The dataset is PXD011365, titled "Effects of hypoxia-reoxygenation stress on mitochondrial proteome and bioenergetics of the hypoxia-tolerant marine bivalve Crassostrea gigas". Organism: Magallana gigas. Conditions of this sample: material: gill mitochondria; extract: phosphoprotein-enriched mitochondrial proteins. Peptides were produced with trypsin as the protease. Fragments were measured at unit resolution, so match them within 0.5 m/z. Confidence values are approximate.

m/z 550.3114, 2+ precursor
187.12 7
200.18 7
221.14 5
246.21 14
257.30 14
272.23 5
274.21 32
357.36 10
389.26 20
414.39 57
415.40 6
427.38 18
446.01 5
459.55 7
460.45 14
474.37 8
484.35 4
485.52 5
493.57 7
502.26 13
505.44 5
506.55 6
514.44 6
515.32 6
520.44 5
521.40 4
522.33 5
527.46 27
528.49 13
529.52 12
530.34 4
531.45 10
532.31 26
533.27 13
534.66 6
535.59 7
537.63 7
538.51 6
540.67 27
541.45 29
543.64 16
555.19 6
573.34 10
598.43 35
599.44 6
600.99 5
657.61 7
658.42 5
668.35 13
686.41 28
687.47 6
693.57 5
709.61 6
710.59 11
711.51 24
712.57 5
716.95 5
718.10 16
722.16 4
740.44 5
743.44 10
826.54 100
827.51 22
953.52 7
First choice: SWDIALGPLK (0.99)
Mods: none
Formula: C52H82N12O14
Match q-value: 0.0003
Precursor neutral mass: 1098.608 Da
Order not fixed by the main ion series: S1-W2, P8-L9
Identified fragments: 826.54: y8, 414.39: y4, 598.43: y6, 274.21: b2, 541.45: precursor-H2O(2+), 686.41: b6, 527.46: y5, 711.51: y7, 827.51: y8 13C, 389.26: b3, 246.21: a2, 502.26: b4, 668.35: b6-H2O, 743.44: b7, 357.36: y3, 573.34: b5, 474.37: a4, 953.52: b9, 599.44: y6 13C, 687.47: b6 13C, 415.40: y4 13C, 712.57: y7 13C, 484.35: b4-H2O